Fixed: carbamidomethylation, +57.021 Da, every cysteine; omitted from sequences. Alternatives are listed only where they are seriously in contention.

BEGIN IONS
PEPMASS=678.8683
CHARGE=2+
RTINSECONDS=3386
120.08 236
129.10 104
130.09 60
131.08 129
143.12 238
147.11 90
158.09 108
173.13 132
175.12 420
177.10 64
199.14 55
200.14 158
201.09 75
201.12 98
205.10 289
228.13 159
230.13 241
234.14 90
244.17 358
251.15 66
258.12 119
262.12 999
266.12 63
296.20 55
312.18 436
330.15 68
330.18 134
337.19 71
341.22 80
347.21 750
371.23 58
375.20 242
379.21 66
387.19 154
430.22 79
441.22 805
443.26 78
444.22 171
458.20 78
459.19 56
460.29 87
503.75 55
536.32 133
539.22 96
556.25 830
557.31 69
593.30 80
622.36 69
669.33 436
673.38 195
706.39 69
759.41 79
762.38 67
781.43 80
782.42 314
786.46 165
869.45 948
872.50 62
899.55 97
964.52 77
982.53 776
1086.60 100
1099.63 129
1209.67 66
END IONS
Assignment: FGGILSLIN[+0.9840]EHR (prob. 99%)
Modifications: deamidation on N9 | Precursor mass error: +1.7 ppm | Protein match: Tripeptidyl-peptidase 1 (TPP1, O14773) | Species: Homo sapiens | Measured neutral mass: 1355.722 Da
Assigned peaks: 120.08 -> F immonium, 158.09 -> y1-NH3+, 173.13 -> int LS-CO, 175.12 -> y1+, 177.10 -> a2+, 201.12 -> int LS, 205.10 -> b2+, 228.13 -> int GGI, 262.12 -> b3+, 312.18 -> y2+, 341.22 -> int GGIL, 347.21 -> a4+, 371.23 -> int GILS, 375.20 -> b4+, 441.22 -> y3+, 539.22 -> y4-NH3+, 556.25 -> y4+, 557.31 -> b6-H2O+, 669.33 -> y5+, 782.42 -> y6+, 869.45 -> y7+, 964.52 -> y8-H2O+, 982.53 -> y8+

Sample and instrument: In terms of species, the sample is from Homo sapiens. Conditions of this sample: clinical group: histologically normal; time: adult; material: monocytes; extract: basic reversed-phase peptide fractionation; method: basic reversed-phase fractionation, LTQ Orbitrap Elite; fraction: 05. Spectra were acquired by HCD fragmentation.